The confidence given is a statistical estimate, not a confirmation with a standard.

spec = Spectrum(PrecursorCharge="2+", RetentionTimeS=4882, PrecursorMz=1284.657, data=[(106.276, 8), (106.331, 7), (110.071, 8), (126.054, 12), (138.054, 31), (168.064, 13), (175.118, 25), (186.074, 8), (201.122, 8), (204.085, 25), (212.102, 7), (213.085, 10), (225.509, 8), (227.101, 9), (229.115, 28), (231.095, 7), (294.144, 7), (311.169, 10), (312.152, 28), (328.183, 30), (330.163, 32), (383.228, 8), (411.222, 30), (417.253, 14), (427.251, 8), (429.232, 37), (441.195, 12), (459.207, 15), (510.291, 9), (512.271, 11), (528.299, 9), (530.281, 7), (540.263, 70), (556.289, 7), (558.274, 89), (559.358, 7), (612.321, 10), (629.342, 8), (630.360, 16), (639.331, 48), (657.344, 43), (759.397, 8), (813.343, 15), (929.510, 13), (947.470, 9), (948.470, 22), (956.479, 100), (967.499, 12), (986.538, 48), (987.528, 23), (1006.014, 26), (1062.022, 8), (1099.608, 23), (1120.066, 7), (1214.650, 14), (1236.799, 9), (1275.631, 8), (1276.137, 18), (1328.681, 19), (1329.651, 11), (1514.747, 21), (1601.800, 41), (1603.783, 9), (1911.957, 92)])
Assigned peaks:
| m/z | ion |
|---|---|
| 175.12 | y1 |
| 417.25 | y2 |
| 630.36 | y4 |
| 759.40 | y5 |
| 929.51 | y7 |
| 986.54 | y8 |
| 1099.61 | y9 |
| 1214.65 | y10 |
| 1328.68 | y11 |
| 1514.75 | y12 |
| 1601.80 | y13 |
| 1911.96 | y16 |
| 956.48 | y16++ |
| 1006.01 | y17++ |
| 1120.07 | y19++ |
| 231.10 | b2 |
| 330.16 | b3 |
| 429.23 | b4 |
| 558.27 | b5 |
| 657.34 | b6 |
| 967.50 | b9 |
| 947.47 | y16-H2O++ |
| 1062.02 | y18-NH3++ |
| 213.09 | b2-H2O |
| 312.15 | b3-H2O |
| 411.22 | b4-H2O |
| 540.26 | b5-H2O |
| 639.33 | b6-H2O |
| 530.28 | a5 |
| 629.34 | a6 |
| 1275.63 | p-H2O++ |
| 1276.14 | p-NH3++ |
| 201.12 | internal TV |
| 212.10 | internal PN |
| 229.12 | internal VE |
| 311.17 | internal VPN |
| 328.18 | internal VVE |
| 427.25 | internal VVEV |
Assignment: ETVVEVPNVSWNDIGGLENVK(gg)R (0.99)
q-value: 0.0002

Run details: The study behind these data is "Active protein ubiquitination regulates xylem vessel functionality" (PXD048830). The sample comes from Arabidopsis thaliana. The proteins underwent trypsin digestion. The fragmentation method was HCD, and the measurements were made on Q Exactive Plus.